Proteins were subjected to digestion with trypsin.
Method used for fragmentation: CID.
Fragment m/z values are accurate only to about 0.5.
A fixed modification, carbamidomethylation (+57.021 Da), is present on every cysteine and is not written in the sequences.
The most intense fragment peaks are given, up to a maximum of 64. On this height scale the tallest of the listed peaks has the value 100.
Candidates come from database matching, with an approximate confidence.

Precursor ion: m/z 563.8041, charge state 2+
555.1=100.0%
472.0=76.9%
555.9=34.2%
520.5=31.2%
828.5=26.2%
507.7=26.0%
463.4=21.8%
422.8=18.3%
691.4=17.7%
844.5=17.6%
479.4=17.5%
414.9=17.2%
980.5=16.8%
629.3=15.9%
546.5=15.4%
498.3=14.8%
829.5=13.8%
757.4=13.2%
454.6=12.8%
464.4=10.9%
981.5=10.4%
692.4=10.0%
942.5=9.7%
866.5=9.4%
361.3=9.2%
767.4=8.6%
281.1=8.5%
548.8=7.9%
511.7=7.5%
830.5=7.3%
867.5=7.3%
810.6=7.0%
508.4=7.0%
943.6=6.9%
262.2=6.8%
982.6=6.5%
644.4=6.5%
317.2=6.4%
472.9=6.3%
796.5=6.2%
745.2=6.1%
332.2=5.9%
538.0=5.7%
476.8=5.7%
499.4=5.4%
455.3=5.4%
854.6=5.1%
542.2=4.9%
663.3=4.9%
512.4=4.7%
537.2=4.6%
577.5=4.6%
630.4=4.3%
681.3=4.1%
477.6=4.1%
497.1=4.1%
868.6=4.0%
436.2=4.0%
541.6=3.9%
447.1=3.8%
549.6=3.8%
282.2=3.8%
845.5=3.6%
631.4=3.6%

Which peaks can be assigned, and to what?
317.2 y3, 577.5 y5, 691.4 y6, 828.5 y7, 414.9 y7++, 942.5 y8, 472.0 y8++, 520.5 y9++, 436.2 b4, 663.3 b6, 980.5 b9, 281.1 b3-H2O, 555.1 prec-H2O++, 692.4 y6 13C, 829.5 y7 13C, 943.6 y8 13C, 981.5 b9 13C

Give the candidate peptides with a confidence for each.
SPNHNLFGIK
Estimated confidence: secure

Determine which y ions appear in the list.
y3, y5, y6, y7, y8 and y9.

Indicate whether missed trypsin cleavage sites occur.
No missed cleavages.

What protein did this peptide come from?
N-acetylmuramoyl-L-alanine amidase domain protein (NWMN_2543, A0A0H3KJ61), residues 363 to 372.